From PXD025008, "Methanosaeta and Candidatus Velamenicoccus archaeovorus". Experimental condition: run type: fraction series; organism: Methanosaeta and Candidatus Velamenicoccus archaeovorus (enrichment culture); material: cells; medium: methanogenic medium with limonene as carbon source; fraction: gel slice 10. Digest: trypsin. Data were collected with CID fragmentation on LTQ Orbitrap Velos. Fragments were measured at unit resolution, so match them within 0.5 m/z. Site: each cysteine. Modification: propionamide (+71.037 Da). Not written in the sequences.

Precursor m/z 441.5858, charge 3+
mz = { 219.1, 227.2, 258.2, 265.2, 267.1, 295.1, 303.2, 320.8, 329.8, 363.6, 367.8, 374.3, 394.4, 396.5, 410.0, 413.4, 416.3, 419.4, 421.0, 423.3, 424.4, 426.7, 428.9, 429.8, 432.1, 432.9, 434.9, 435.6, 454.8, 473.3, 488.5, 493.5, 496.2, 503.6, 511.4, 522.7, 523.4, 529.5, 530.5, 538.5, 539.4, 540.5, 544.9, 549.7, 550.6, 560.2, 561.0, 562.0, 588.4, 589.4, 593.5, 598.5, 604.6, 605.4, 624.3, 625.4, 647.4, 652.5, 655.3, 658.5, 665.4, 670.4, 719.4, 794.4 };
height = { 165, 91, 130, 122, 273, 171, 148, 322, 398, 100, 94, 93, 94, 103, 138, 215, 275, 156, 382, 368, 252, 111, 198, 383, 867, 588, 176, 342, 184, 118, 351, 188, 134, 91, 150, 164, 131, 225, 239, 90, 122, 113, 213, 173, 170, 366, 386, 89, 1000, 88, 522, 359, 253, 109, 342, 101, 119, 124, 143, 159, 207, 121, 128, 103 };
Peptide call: HSITPEELIKR
Est. probability: 0.99
PTMs: none; Molecular formula: C58H99N17O18; Monoisotopic mass: 1321.7354 Da; Intensity explained: 19%; Measured neutral mass: 1321.736 Da; Residues whose order the peaks leave open: S2-I3, T4-P5, K10-R11
Peak identities: 593.5 is y10++, 329.8 is y5++, 435.6 is precursor-H2O+++, 416.3 is y3+, 529.5 is y4+, 665.4 is b6+, 493.5 is y8++, 658.5 is y5+, 303.2 is y2+, 794.4 is b7+, 394.4 is y6++